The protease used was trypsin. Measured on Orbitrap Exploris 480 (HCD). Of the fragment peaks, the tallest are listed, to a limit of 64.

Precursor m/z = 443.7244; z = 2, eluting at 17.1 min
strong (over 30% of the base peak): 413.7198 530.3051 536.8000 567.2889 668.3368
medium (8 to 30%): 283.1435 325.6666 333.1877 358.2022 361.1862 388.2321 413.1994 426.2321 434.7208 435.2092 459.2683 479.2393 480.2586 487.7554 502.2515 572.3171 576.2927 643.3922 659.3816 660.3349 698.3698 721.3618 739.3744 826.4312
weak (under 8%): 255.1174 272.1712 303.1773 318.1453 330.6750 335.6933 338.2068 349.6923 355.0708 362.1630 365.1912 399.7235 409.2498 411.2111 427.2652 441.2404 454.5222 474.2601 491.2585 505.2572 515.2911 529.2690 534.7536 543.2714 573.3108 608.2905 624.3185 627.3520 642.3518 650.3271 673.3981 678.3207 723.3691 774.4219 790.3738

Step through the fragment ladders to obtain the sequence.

A neutral mass of 885.434 Da follows from the precursor at m/z 443.7244 with charge 2+.

y ions: C-terminus first, starting mass water plus a proton (19.018):
y? 333.1877: +314.1699 = maybe K + W; order not shown
y? 480.2586: +147.0709 = F
y? 567.2889: +87.0303 = S
y? 668.3368: +101.0479 = T
y? 739.3744: +71.0376 = A
MH+ - last y ion: 147.07 = F

These steps get as far as FATSF[314.1699], leaving the gaps open.

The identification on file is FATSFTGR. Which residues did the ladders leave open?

Gap 314.1699 -> TGR (314.170)
Calculated mass 885.434 Da; observed 885.434 Da.

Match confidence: firm
Marked peaks: 333.19 y3 | 480.26 y4 | 567.29 y5 | 668.34 y6 | 739.37 y7 | 650.33 y6-H2O | 325.67 y6-H2O(2+) | 721.36 y7-H2O | 361.19 y7-H2O(2+) | 434.72 precursor-H2O(2+) | 435.21 precursor-NH3(2+)